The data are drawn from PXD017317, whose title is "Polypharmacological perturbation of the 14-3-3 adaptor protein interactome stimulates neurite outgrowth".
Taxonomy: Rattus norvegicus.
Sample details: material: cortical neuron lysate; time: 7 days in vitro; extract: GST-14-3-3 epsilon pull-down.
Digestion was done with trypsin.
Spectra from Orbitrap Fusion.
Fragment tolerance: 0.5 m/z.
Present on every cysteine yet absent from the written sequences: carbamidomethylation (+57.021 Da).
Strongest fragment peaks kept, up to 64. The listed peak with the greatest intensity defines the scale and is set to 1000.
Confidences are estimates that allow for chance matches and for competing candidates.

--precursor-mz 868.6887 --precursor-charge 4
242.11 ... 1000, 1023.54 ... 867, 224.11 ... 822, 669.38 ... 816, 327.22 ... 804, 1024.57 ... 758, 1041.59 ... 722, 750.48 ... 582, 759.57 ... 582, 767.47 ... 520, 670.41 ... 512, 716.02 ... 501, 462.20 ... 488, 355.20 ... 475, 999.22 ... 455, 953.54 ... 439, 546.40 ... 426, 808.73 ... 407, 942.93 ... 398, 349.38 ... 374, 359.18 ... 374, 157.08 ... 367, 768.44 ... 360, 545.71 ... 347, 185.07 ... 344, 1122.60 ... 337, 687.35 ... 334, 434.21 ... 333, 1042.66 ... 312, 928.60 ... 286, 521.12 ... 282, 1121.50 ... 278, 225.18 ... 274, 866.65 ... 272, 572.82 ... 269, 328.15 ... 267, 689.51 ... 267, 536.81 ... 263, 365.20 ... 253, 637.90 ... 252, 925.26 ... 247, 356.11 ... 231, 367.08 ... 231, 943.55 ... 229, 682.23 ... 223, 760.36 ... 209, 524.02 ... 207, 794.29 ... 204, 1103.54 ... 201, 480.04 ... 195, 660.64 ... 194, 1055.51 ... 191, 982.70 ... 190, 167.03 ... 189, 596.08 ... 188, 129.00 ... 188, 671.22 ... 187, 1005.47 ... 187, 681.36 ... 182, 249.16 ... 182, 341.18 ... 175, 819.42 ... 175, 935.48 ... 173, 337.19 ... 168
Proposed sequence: RLNNLSPASHLASSSPPPGLPSGLPSGLPSGS[Phospho]PSR, probability 0.85; else RLNNLSPASHLASSSPPPGLPSGLPSGLPS[Phospho]GSPSR, probability 0.10
The doubt is over which residue is modified.
Modifications: phosphorylation on S32
Explained intensity: 27%
Measured neutral mass: 3470.726 Da
Explained peaks for the first candidate: 359.18: y3, 767.47: y7, 1121.50: y11, 866.65: b8, 953.54: b9, 637.90: b12++, 942.93: b19++, 999.22: b20++, 669.38: y7-H3PO4, 1023.54: y11-H3PO4, 1103.54: y11-H2O, 689.51: y15-H3PO4++, 242.11: a2